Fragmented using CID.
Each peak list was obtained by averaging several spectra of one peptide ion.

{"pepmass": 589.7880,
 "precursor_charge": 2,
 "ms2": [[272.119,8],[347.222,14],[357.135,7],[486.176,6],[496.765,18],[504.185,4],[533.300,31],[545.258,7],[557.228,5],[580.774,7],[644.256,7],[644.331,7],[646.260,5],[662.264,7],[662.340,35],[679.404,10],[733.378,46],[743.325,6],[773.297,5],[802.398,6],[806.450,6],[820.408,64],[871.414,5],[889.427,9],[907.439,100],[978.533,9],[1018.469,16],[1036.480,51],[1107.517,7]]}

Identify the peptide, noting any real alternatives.
#1 AAESSAEWTVK: 99%

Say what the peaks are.
- b(3), 272.119
- y(3), 347.222
- y(4), 533.300
- y(10)-18^2+, 545.258
- precursor-18^2+, 580.774
- y(5)-18, 644.331
- b(7), 646.260
- y(5), 662.340
- y(6), 733.378
- y(7)-18, 802.398
- y(7), 820.408
- y(8)-18, 889.427
- y(8), 907.439
- y(9)-18, 1018.469
- y(9), 1036.480
- y(10), 1107.517

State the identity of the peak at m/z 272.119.
The ion b(3) gives the peak at m/z 272.119; it corresponds to the first 3 residues (AAE), charge 1+.

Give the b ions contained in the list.
b3 and b7.

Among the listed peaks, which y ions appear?
y3, y4, y5, y6, y7, y8, y9 and y10.

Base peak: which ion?
That's y(8) at m/z 907.439, in other words the last 8 residues (SSAEWTVK), charge 1+.